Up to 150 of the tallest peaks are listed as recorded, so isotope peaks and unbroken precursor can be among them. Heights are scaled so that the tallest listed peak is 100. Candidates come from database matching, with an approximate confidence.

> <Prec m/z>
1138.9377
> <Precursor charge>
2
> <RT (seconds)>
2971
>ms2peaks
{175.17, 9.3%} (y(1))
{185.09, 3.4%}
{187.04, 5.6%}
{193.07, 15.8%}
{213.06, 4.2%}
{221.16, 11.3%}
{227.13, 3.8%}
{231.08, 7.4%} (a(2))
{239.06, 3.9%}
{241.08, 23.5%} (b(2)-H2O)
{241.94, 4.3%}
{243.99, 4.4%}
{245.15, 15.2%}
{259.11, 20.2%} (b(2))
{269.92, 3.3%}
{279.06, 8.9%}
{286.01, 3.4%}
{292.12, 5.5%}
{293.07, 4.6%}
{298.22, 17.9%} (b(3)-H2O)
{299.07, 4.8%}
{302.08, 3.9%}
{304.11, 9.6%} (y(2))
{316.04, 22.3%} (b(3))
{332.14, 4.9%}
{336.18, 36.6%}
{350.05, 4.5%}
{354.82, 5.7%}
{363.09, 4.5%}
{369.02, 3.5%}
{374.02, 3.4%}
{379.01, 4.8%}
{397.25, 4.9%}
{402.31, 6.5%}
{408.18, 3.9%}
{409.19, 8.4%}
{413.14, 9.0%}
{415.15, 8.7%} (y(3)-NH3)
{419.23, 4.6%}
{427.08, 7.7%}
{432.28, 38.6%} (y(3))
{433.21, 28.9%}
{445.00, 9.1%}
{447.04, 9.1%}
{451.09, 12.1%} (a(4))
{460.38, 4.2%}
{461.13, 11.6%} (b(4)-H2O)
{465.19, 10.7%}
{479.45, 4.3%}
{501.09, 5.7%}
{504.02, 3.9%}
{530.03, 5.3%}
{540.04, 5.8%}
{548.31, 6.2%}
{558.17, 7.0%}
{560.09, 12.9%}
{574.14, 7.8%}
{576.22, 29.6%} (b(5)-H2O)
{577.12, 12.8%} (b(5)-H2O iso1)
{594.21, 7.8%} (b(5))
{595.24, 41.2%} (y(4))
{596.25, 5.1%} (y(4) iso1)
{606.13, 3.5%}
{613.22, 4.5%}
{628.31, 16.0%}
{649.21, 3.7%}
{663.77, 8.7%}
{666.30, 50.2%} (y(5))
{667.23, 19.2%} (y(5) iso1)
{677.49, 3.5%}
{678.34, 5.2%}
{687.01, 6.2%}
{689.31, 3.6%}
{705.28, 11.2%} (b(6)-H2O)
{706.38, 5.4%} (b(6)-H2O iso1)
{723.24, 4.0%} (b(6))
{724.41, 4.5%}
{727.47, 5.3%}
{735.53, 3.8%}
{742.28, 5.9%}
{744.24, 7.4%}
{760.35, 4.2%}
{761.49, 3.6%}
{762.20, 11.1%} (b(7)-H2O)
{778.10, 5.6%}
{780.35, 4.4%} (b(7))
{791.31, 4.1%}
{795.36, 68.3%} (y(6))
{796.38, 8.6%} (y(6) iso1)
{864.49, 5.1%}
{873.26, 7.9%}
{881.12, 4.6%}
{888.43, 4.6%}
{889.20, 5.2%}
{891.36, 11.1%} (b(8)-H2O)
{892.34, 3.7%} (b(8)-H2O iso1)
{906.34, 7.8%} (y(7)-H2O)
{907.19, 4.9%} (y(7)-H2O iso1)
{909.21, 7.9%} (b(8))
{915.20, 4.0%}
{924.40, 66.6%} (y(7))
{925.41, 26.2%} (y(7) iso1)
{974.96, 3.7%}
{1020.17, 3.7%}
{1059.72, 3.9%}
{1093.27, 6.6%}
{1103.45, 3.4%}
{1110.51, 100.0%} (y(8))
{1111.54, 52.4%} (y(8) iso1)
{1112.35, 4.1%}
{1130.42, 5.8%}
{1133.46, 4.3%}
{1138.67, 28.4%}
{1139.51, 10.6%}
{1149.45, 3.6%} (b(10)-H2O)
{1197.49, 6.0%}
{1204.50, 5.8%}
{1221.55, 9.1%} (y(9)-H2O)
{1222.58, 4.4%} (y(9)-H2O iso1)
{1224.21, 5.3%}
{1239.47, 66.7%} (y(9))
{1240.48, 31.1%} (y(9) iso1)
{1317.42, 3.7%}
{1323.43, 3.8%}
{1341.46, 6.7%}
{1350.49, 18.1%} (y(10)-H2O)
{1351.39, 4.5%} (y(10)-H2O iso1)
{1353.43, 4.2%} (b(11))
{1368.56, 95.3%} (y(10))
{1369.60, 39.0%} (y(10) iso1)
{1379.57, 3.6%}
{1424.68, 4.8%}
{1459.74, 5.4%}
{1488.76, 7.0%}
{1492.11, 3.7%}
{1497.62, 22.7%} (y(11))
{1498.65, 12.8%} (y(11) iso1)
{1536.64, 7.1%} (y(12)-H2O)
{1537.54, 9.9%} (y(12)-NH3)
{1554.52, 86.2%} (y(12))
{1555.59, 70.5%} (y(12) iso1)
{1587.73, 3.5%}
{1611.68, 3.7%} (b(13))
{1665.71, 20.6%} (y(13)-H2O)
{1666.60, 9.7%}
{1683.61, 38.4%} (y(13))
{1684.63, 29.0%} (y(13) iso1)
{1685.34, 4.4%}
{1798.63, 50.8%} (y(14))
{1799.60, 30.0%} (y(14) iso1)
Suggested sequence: EEGYDEGEEEWEEAYQER
Match probability: 99%
Calculated mass: 2275.8665 Da | Precursor error: -2.5 ppm | Share of listed intensity explained: 69% | Source protein: Titin (TTN, Q8WZ42) | Precursor neutral mass: 2275.861 Da | Order not shown by the fragments: none

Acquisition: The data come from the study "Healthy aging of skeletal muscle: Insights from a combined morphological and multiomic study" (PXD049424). Source species: Homo sapiens. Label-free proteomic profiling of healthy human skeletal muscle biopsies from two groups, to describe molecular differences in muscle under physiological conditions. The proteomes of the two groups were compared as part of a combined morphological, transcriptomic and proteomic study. Digestion enzyme: trypsin. The instrument was Orbitrap Fusion Lumos, and the fragmentation method was HCD. Fragment m/z values are accurate only to about 0.5.